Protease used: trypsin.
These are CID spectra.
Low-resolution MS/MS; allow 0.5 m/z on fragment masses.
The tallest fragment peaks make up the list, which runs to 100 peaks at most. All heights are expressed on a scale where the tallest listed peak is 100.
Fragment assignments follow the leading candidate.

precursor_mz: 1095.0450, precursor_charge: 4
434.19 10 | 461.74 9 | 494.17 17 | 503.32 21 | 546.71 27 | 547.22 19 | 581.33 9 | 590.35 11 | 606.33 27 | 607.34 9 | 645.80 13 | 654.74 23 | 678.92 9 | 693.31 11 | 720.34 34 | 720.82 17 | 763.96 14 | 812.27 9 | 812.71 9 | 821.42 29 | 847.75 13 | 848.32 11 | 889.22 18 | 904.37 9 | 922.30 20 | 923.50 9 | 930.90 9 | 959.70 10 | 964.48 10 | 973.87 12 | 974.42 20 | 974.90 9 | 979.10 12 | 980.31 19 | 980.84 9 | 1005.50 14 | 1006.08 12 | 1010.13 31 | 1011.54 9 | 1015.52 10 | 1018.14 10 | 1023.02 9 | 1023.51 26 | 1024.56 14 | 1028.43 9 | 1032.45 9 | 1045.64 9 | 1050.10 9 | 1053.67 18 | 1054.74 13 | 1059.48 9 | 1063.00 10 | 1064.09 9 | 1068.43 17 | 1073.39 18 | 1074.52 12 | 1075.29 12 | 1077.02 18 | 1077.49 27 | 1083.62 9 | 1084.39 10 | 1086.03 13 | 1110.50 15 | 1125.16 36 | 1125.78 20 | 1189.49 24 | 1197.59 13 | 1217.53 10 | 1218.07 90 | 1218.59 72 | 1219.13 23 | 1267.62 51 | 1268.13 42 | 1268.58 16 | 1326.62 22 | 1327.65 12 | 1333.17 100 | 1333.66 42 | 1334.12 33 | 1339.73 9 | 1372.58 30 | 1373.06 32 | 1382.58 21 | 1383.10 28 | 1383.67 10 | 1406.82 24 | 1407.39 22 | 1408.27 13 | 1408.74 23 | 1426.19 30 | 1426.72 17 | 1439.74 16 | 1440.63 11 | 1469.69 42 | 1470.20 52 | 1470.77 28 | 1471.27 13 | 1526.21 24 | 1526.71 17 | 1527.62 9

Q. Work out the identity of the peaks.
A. 1010.13 (y13++) | 1125.16 (y15++ +TE) | 1189.49 (y16++ +E) | 1218.07 (y17++ +G) | 1267.62 (y18++ +V) | 1333.17 (y19++ +M) | 1426.19 (y21++ +SV) | 1470.20 (y22++ +S) | 1526.21 (y23++ +I) | 434.19 (b1 +(tmtpro)-E) | 606.33 (b3 +TA) | 693.31 (b4 +S) | 821.42 (b5 +Q) | 1023.51 (b7 +TT) | 1110.50 (b8 +S) | 1197.59 (b9 +S) | 1326.62 (b10 +E) | 1439.74 (b11 +I) | 720.34 (b11++) | 1526.71 (b12 +S) | 1373.06 (b31+++) | 1005.50 (b7-H2O) | 607.34 (b3 isotope) | 1024.56 (b7 isotope) | 1327.65 (b10 isotope) | 1440.63 (b11 isotope) | 1527.62 (b12 isotope)

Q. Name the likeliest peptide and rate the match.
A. {"(tmtpro)-ETASQTTSSEISSVMVGETEASSSSQDK(tmtpro)DK(tmtpro)DSR": "99%"}

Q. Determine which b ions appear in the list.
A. b1, b3, b4, b5, b7, b8, b9, b10, b11, b12 and b31.

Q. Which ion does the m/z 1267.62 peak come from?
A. Peak m/z 1267.62 -> y18++: the last 18 residues (VGETEASSSSQDKDKDSR), charge 2+.